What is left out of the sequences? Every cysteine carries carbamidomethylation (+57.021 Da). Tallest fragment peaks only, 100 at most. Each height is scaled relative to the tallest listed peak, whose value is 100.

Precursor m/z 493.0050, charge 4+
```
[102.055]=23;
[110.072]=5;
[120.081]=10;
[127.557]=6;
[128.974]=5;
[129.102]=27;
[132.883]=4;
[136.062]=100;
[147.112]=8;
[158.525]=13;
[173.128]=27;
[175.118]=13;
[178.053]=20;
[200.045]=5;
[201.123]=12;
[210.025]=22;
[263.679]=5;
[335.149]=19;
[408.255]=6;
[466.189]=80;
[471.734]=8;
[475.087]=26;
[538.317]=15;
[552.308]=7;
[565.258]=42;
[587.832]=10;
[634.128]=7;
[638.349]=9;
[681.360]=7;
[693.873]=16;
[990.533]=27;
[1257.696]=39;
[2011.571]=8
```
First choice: SLLKPEHQGLATEVMCR
ID confidence: 0.99
Chemical formula: C83H141N25O26S2
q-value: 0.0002
Protein match: Selenide, water dikinase (selD, P66794)
Taxon: Escherichia coli
Observed mass: 1967.991 Da
Identified fragments:
E immonium	102.055
H immonium	110.072
a2	173.128
y1	175.118
b2	201.123
y2	335.149
y3	466.189
b10 2+	552.308
y4	565.258
b11 2+	587.832
b12 2+	638.349
b13-H2O 2+	693.873
b9	990.533
b12-H2O	1257.696

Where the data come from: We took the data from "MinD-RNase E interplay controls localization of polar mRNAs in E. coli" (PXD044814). Sample from Escherichia coli. Sample details: strain: chi1488 (minicell-producing); material: minicells (cell poles); extract: anti-GFP pull-down of MS2-GFP-bound RNA, on-bead tryptic digest. Digestion protease: trypsin. Data were collected on Q Exactive Plus. Fragment m/z values are singly charged equivalents where a charge could be assigned, and as recorded otherwise.